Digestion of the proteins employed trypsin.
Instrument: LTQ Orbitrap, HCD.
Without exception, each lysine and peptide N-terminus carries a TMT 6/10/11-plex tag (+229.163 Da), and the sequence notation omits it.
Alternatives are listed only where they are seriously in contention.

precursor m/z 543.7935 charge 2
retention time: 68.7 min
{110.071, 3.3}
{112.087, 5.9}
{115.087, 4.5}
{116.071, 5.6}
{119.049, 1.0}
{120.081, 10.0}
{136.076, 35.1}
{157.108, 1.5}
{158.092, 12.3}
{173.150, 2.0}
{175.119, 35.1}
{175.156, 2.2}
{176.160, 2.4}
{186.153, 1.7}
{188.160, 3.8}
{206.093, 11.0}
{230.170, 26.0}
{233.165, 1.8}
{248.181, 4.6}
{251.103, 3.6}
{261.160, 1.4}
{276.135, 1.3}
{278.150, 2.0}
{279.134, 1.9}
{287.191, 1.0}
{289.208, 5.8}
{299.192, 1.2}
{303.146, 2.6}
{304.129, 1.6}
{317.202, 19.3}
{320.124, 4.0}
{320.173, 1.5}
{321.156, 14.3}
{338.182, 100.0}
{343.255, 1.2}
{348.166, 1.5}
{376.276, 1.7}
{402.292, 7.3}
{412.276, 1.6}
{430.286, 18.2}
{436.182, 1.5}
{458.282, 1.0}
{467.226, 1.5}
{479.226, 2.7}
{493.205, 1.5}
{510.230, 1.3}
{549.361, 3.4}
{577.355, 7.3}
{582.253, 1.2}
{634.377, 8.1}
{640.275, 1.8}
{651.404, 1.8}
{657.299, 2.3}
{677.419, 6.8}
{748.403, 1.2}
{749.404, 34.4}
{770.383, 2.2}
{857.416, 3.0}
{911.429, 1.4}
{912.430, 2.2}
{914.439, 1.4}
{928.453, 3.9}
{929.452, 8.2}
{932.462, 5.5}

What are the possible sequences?
SLFGDYR (0.99)

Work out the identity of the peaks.
- 175.119: y1
- 338.182: y2
- 510.230: y4
- 657.299: y5
- 770.383: y6
- 317.202: b1
- 430.286: b2
- 577.355: b3
- 634.377: b4
- 749.404: b5
- 157.108: y1-H2O
- 158.092: y1-NH3
- 320.173: y2-H2O
- 321.156: y2-NH3
- 436.182: y3-NH3
- 493.205: y4-NH3
- 640.275: y5-NH3
- 412.276: b2-H2O
- 289.208: a1
- 402.292: a2
- 549.361: a3
- 233.165: internal LF-CO
- 261.160: internal LF
- 320.124: internal FGD
- 112.087: imm. R-NH3
- 120.081: imm. F
- 136.076: imm. Y
- 230.170: intact tag

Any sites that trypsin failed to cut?
No site was missed.